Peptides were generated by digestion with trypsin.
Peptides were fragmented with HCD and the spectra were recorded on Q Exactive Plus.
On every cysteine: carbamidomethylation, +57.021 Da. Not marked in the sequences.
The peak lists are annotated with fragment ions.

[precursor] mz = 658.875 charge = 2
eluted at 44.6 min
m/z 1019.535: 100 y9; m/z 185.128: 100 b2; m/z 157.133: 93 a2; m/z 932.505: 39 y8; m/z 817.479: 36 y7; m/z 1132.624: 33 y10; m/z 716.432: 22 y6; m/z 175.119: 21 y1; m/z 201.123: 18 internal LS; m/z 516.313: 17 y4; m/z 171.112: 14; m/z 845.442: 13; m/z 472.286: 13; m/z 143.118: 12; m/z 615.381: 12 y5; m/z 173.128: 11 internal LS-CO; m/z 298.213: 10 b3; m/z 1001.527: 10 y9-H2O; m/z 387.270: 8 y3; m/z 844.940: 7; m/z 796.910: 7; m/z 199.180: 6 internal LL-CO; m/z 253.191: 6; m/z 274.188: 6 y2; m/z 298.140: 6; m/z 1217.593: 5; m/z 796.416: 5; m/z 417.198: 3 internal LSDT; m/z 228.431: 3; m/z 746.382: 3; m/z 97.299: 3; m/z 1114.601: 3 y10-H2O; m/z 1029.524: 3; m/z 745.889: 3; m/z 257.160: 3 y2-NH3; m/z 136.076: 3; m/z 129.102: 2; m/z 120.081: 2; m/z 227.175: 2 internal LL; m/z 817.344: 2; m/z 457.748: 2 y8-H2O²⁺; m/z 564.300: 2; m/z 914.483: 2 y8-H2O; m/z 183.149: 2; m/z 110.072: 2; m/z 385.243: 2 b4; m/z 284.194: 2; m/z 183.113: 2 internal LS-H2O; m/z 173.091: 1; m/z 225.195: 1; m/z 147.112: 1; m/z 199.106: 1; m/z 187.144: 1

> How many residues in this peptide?
Number of residues: 12.

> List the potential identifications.
ALLSDTTVEIVR (almost certain, 99%)

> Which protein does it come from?
Porphyromonas-type peptidyl-arginine deiminase (CCNA_00211, A0A0H3C5E1), residues 67 to 78.

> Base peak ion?
The annotation at m/z 1019.535 is y9, which stands for the last 9 residues (SDTTVEIVR), charge 1+.

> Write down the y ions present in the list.
y1, y2, y3, y4, y5, y6, y7, y8, y9 and y10.

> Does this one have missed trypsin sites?
None present.